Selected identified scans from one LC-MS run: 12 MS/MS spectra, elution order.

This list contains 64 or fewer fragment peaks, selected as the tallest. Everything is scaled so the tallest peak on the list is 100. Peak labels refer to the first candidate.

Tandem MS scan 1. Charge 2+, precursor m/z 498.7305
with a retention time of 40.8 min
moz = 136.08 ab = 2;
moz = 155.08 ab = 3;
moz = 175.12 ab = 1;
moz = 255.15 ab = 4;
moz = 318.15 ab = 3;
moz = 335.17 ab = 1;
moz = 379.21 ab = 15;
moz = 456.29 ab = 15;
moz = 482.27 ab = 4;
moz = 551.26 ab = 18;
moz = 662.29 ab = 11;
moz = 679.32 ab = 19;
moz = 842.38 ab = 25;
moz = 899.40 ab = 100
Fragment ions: 175.12 is y1+ +R, 379.21 is y3+ +GF, 551.26 is y5+ +GD, 679.32 is y6+ +Q, 842.38 is y7+ +Y, 899.40 is y8+ +G, 155.08 is b2+ +PG, 318.15 is b3+ +Y, 662.29 is y6-NH3+, 136.08 is immonium Y
Candidate sequences:
  PGYQGDGFR (confidence 99%)

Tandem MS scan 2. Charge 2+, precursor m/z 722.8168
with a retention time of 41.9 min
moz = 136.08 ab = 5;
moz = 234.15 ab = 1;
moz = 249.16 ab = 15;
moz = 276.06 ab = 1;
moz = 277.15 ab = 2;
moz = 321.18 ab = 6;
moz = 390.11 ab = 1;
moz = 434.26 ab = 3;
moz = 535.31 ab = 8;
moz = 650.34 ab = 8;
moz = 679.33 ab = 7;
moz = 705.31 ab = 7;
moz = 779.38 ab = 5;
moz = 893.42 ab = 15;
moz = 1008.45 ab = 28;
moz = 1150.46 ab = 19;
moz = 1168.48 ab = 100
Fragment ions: 234.15 is y2+ +SK, 321.18 is y3+ +S, 434.26 is y4+ +I, 535.31 is y5+ +T, 650.34 is y6+ +D, 779.38 is y7+ +Q(+0.98), 893.42 is y8+ +N, 1008.45 is y9+ +D, 1168.48 is y10+ +C(+57.02), 277.15 is b2+ +YI, 1150.46 is y10-H2O+, 249.16 is a2+, 276.06 is internal C(+57.02)D, 390.11 is internal C(+57.02)DN, 136.08 is immonium Y
Candidate sequences:
  YIC(+57.02)DNQ(+0.98)DTISSK (confidence 90%)
  YIC(+57.02)DN(+0.98)QDTISSK (confidence 10%)
The peaks do not settle the modification site.

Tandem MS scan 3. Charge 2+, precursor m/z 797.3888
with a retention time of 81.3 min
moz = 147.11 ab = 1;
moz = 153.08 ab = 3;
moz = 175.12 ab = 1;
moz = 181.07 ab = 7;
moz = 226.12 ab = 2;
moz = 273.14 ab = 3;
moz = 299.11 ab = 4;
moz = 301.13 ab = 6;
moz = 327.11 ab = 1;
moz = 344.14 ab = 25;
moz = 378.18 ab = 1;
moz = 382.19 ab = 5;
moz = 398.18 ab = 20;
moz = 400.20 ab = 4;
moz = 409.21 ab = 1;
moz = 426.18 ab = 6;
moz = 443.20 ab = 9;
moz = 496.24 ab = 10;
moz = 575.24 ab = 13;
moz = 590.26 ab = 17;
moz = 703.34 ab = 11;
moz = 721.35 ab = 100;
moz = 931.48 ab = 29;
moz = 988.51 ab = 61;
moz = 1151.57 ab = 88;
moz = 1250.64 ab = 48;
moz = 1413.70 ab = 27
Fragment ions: 147.11 is y1+ +K, 409.21 is y3+ +FD, 496.24 is y4+ +S, 721.35 is y6+ +PQ, 931.48 is y8+ +PL, 988.51 is y9+ +G, 1151.57 is y10+ +Y, 1250.64 is y11+ +V, 1413.70 is y12+ +Y, 181.07 is b1+ +(+43.01)-H, 344.14 is b2+ +Y, 443.20 is b3+ +V, 703.34 is y6-H2O+, 153.08 is a1+, 226.12 is internal PQ, 575.24 is internal PQSFD
Candidate sequences:
  (+43.01)-HYVYGPLPQSFDK (confidence 85%)

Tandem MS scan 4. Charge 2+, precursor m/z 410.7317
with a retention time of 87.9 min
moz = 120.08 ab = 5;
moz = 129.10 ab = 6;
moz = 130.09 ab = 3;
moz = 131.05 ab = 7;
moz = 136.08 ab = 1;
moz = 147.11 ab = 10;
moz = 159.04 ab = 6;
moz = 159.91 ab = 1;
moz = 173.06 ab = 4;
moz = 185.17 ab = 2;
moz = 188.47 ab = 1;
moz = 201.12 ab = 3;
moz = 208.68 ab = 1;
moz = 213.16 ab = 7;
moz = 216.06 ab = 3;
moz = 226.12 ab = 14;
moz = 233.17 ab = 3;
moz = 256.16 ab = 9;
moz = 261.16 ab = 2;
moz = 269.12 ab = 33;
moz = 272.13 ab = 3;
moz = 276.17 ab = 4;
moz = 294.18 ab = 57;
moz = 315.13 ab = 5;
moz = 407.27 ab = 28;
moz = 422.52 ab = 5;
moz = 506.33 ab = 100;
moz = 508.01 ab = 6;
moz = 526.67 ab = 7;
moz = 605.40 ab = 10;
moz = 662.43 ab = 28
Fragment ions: 147.11 is y1+ +K, 294.18 is y2+ +F, 407.27 is y3+ +L, 506.33 is y4+ +V, 605.40 is y5+ +V, 662.43 is y6+ +G, 159.04 is b1+ +(+43.01)-D, 216.06 is b2+ +G, 315.13 is b3+ +V, 129.10 is y1-H2O+, 130.09 is y1-NH3+, 276.17 is y2-H2O+, 131.05 is a1+, 185.17 is internal VL-CO, 213.16 is internal VL, 233.17 is internal LF-CO, 256.16 is internal GVV, 261.16 is internal LF, 120.08 is immonium F
Candidate sequences:
  (+43.01)-DGVVLFK (confidence 90%)

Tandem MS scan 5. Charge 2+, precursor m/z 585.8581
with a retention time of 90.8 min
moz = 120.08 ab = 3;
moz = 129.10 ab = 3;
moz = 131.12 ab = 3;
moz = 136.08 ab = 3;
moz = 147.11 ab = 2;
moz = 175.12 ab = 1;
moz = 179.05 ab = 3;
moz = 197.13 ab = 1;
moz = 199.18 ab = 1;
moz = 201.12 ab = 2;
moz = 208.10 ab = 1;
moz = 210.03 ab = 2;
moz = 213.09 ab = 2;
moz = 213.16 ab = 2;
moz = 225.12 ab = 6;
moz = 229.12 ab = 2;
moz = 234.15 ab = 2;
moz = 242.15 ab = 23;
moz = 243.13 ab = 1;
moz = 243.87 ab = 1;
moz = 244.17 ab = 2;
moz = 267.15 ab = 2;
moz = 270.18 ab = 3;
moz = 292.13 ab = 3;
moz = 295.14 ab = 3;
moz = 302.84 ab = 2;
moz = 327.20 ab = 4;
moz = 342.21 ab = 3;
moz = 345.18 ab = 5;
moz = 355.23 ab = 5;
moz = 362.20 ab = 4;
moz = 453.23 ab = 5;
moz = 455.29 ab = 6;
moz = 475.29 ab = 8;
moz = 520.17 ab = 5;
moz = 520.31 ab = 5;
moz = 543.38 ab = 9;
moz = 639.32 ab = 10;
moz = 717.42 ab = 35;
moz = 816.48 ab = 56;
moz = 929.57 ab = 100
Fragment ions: 147.11 is y1+ +K, 234.15 is y2+ +S, 362.20 is y3+ +Q, 475.29 is y4+ +L, 717.42 is y6+ +EI, 816.48 is y7+ +V, 929.57 is y8+ +L, 242.15 is b2+ +LQ, 355.23 is b3+ +L, 129.10 is y1-H2O+, 345.18 is y3-NH3+, 520.31 is y9-H2O++, 225.12 is b2-NH3+, 201.12 is internal VE-CO, 213.16 is internal LV, 229.12 is internal VE, 243.13 is internal EI, 342.21 is internal LVE, 455.29 is internal LVEI
Candidate sequences:
  LQLVEILQSK (confidence 99%)

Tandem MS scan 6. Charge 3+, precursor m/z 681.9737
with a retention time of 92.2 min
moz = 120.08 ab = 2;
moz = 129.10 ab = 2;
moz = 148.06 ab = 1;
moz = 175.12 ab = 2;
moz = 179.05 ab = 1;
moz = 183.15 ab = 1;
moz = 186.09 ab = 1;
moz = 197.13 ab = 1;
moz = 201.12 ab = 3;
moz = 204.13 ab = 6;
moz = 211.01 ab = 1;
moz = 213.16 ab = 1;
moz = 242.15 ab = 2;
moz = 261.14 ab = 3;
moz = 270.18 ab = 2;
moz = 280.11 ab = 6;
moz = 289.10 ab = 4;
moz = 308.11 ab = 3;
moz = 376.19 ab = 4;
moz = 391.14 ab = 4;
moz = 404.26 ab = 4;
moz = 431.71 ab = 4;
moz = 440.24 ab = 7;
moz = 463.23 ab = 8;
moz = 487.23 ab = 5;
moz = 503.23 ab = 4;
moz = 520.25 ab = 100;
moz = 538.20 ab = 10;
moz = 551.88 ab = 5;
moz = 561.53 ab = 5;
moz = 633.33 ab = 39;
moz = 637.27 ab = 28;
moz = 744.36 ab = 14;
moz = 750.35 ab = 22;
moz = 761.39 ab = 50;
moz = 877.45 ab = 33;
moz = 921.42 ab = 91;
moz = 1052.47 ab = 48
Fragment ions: 175.12 is y1+ +R, 376.19 is y3+ +SN, 463.23 is y4+ +S, 520.25 is y5+ +G, 633.33 is y6+ +I, 761.39 is y7+ +Q, 921.42 is y8+ +C(+57.02), 1052.47 is y9+ +M, 308.11 is b2+ +C(+57.02)F, 538.20 is b4+ +TE, 637.27 is b5+ +V, 750.35 is b6+ +L, 744.36 is y7-NH3+, 391.14 is b3-H2O+, 280.11 is a2+, 213.16 is internal VL, 242.15 is internal LQ, 289.10 is internal C(+57.02)Q, 487.23 is internal LQNM, 120.08 is immonium F
Candidate sequences:
  C(+57.02)FTEVLQNMC(+57.02)QIGSSNR (confidence 99%)

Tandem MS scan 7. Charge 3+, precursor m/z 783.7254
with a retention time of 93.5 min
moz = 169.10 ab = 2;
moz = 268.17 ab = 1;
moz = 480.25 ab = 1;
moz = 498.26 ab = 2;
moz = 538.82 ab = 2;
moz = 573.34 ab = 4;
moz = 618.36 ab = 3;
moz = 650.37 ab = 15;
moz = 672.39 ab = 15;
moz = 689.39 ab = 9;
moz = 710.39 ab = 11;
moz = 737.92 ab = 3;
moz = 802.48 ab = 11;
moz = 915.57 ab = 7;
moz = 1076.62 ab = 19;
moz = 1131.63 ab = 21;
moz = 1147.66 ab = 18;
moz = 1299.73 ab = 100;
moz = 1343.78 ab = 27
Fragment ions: 573.34 is y5+, 710.39 is y6+ +H, 1076.62 is y10+, 538.82 is y10++, 1147.66 is y11+ +A, 1343.78 is y13+ +PV, 672.39 is y13++, 737.92 is y14++ +M, 268.17 is internal PVA
Candidate sequences:
  AEDPSNNFMPVAGPLVHLSTPR (confidence 90%)

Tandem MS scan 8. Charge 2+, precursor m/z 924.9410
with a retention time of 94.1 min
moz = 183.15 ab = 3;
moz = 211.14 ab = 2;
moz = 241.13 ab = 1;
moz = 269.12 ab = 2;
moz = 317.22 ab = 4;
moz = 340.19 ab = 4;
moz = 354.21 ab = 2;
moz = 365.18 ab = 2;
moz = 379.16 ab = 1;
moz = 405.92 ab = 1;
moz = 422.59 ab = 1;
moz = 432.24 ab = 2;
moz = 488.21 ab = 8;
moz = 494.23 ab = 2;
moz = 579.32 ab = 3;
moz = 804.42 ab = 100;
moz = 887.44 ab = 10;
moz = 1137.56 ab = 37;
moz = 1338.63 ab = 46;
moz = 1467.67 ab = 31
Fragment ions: 317.22 is y3+ +GLK, 432.24 is y4+ +D, 579.32 is y5+ +F, 804.42 is y8+ +PGA, 1137.56 is y11+ +GFE, 1338.63 is y13+ +NS, 1467.67 is y14+ +E, 269.12 is b3+ +GNP, 365.18 is b4-NH3+, 494.23 is b5-NH3+, 241.13 is a3+, 183.15 is internal PL-CO, 211.14 is internal PL, 340.19 is internal PLE, 488.21 is internal PGAFD
Candidate sequences:
  GNPLENSGFEPGAFDGLK (confidence 90%)

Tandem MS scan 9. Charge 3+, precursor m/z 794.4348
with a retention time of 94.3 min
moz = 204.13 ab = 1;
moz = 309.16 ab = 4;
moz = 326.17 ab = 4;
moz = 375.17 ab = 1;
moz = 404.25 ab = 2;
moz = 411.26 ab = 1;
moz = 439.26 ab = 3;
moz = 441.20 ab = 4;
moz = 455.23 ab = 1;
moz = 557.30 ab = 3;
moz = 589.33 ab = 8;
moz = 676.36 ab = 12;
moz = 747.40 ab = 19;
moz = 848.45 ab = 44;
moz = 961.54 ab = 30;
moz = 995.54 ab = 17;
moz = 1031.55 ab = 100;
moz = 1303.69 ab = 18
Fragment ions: 204.13 is y2+ +GK, 404.25 is y4+ +TV, 589.33 is y6+ +GQ, 676.36 is y7+ +S, 747.40 is y8+ +A, 848.45 is y9+ +T, 961.54 is y10+ +L, 326.17 is b3+ +LDP, 439.26 is b4+ +L, 995.54 is b10+, 1303.69 is b14-H2O+, 557.30 is internal PTSGIT
Candidate sequences:
  LDPLPTSGITPGATVLTASGQTVGK (confidence 90%)

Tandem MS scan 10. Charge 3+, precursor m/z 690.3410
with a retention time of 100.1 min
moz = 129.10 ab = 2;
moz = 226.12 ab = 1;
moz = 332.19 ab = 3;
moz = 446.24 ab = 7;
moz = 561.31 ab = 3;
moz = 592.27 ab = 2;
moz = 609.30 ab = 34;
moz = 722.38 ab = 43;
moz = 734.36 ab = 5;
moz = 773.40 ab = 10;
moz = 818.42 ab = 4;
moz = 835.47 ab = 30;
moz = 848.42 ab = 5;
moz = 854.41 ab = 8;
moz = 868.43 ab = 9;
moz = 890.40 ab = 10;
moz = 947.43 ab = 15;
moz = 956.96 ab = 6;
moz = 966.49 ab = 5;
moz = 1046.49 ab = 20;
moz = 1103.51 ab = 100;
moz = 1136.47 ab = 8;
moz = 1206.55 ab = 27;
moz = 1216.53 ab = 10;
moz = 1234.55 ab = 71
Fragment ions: 332.19 is y3+ +GQK, 446.24 is y4+ +N, 609.30 is y5+ +Y, 722.38 is y6+ +L, 835.47 is y7+ +L, 956.96 is y17++, 561.31 is b4+, 773.40 is b6+ +PD, 1046.49 is b9+ +SAD, 1103.51 is b10+ +G, 1234.55 is b11+ +M, 592.27 is y5-NH3+, 1216.53 is b11-H2O+, 129.10 is a1+, 1206.55 is a11+
Candidate sequences:
  (+43.01)-ITFRPDSADGMLLYNGQK (confidence 85%)

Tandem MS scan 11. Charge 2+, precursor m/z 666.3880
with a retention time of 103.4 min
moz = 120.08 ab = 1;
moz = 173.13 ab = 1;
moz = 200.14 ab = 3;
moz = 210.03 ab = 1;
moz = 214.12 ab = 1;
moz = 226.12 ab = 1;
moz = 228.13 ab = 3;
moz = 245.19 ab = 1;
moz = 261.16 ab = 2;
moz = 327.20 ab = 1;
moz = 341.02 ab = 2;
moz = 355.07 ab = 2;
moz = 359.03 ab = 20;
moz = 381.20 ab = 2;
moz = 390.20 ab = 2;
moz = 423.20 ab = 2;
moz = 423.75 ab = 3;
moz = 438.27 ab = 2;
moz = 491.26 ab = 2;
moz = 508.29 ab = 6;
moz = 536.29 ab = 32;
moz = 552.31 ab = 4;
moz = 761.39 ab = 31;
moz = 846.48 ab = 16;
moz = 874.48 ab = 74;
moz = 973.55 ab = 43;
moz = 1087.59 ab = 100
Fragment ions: 245.19 is y2+ +LL, 536.29 is b5+, 761.39 is b7+ +PQ, 381.20 is b7++, 874.48 is b8+ +I, 973.55 is b9+ +V, 1087.59 is b10+ +N, 508.29 is a5+, 846.48 is a8+, 200.14 is internal NL-CO, 214.12 is internal VN, 226.12 is internal PQ, 228.13 is internal NL, 327.20 is internal IVN, 438.27 is internal PQIV, 552.31 is internal PQIVN
Candidate sequences:
  IGDLHPQIVNLL (confidence 85%)

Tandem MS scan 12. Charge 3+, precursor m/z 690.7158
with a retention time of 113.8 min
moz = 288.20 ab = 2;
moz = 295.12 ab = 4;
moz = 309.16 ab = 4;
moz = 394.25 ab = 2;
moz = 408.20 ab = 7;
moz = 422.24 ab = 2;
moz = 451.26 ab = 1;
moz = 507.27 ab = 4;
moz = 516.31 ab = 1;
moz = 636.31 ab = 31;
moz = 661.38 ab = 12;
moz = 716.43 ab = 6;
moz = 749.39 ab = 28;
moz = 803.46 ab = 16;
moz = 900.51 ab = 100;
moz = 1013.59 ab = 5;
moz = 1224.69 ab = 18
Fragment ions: 288.20 is y2+ +LR, 516.31 is y4+ +VE, 716.43 is y6+ +SL, 803.46 is y7+ +S, 900.51 is y8+ +P, 1013.59 is y9+ +L, 1224.69 is y11+ +PN, 661.38 is y12++ +P, 295.12 is b2+ +(+43.01)-NH, 408.20 is b3+ +L, 507.27 is b4+ +V, 636.31 is b5+ +E, 749.39 is b6+ +I, 309.16 is internal PPN, 422.24 is internal IPPN
Candidate sequences:
  (+43.01)-NHLVEIPPNLPSSLVELR (confidence 90%)

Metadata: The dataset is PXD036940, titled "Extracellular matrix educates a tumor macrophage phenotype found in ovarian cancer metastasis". The sample material stems from Homo sapiens. The sample: clinical group: ovarian cancer metastasis; extract: ECM enrichment, urea solubilization, trypsin digest. Digestion of the proteins employed trypsin. Spectra from Q Exactive.